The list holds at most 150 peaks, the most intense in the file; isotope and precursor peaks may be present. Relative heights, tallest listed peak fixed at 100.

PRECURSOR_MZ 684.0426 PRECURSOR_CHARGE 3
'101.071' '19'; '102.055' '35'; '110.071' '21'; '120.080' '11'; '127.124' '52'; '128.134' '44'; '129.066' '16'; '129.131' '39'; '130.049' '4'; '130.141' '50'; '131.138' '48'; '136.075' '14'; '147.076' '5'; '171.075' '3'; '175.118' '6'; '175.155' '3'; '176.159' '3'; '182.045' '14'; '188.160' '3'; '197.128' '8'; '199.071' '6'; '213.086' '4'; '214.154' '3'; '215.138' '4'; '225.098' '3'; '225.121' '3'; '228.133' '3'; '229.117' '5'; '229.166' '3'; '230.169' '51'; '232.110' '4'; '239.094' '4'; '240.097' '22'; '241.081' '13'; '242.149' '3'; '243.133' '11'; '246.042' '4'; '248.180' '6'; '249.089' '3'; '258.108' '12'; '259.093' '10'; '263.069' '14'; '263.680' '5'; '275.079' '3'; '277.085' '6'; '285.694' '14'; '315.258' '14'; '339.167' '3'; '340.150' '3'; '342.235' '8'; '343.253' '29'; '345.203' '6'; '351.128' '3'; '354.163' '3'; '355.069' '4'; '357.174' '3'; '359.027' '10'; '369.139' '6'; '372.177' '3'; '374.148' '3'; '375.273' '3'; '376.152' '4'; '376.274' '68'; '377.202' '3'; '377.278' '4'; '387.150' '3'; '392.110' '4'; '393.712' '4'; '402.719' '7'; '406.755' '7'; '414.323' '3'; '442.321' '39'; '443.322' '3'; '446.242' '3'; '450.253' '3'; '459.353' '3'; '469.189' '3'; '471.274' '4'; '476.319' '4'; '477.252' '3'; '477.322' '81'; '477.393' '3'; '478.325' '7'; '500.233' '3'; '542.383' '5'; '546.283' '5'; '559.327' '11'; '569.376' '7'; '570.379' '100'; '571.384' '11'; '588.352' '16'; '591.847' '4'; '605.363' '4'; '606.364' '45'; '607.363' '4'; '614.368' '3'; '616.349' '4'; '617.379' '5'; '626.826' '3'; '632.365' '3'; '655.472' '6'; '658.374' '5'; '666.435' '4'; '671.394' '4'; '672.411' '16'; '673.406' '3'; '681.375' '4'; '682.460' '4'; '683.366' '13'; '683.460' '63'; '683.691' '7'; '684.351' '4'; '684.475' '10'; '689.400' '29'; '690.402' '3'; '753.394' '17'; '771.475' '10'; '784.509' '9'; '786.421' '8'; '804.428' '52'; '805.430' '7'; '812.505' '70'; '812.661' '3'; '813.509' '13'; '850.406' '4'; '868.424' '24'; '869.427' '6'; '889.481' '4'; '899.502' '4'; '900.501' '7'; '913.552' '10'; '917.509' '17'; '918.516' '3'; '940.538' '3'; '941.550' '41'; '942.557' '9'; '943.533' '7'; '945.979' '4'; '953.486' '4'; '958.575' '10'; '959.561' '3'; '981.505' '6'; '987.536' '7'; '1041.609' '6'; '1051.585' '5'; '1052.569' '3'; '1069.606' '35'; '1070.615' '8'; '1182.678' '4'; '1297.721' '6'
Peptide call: [TMT6plex]-IVQLEEQLDM[Oxidation]ETK[TMT6plex]
Certainty: almost certain, 99%
Error: -0.5 ppm; Backbone bonds with an ion: 11 of 12; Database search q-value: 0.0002; Protein: Myosin-9 (MYH9, P14105); Position in protein: 1816-1828; Neutral mass: 2049.106 Da; Stretches of unproven order: L4-E5
Labelled peaks: immonium Q 101.07 | immonium E 102.06 | reporter 127.12 | reporter 128.13 | reporter 129.13 | reporter 130.14 | reporter 131.14 | internal QL-CO 214.15 | internal LE-CO 215.14 | internal LE-H2O 225.12 | internal VQ 228.13 | internal LD 229.12 | cleaved tag 230.17 | internal EQ-H2O 240.10 | internal EE-H2O 241.08 | internal QL 242.15 | internal LE 243.13 | internal M[Oxidation]E-CO 249.09 | internal EQ 258.11 | internal EE 259.09 | internal DM[Oxidation] 263.07 | internal M[Oxidation]E 277.09 | a(1)+ 315.26 | b(1)+ 343.25 | y(4)-CH4SO++ 345.20 | internal LEE-H2O 354.16 | internal QLD 357.17 | internal EEQ-H2O 369.14 | internal LEE 372.18 | internal LDM[Oxidation] 376.15 | y(1)+ 376.27 | y(4)++ 377.20 | y(1)+ isotope 377.28 | internal EEQ 387.15 | internal DM[Oxidation]E 392.11 | a(2)+ 414.32 | b(2)+ 442.32 | b(2)+ isotope 443.32 | y(2)+ 477.32 | y(2)+ isotope 478.33 | internal QLEE 500.23 | a(3)+ 542.38 | y(7)-H2O++ 546.28 | b(3)+ 570.38 | b(3)+ isotope 571.38 | y(3)-H2O+ 588.35 | y(3)+ 606.36 | y(3)+ isotope 607.36 | b(4)-NH3+ 666.44 | y(4)-CH4SO+ 689.40 | y(4)-CH4SO+ isotope 690.40 | y(4)+ 753.39 | a(5)+ 784.51 | y(5)-CH4SO+ 804.43 | y(5)-CH4SO+ isotope 805.43 | b(5)+ 812.51 | b(5)+ isotope 813.51 | y(5)+ 868.42 | y(5)+ isotope 869.43 | a(6)+ 913.55 | y(6)-CH4SO+ 917.51 | y(6)-CH4SO+ isotope 918.52 | b(6)+ 941.55 | b(6)+ isotope 942.56 | y(6)+ 981.51 | a(7)+ 1041.61 | b(7)-NH3+ 1052.57 | b(7)+ 1069.61 | b(7)+ isotope 1070.62 | b(9)+ 1297.72

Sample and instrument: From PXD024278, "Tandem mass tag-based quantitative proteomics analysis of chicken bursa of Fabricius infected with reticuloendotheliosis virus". Taxonomy: Gallus gallus. Sample conditions: strain: specific-pathogen-free chicken; material: bursa of Fabricius; fraction: 5. The peptides result from digestion with trypsin. Fragment spectra were generated by HCD and measured on Q Exactive Plus.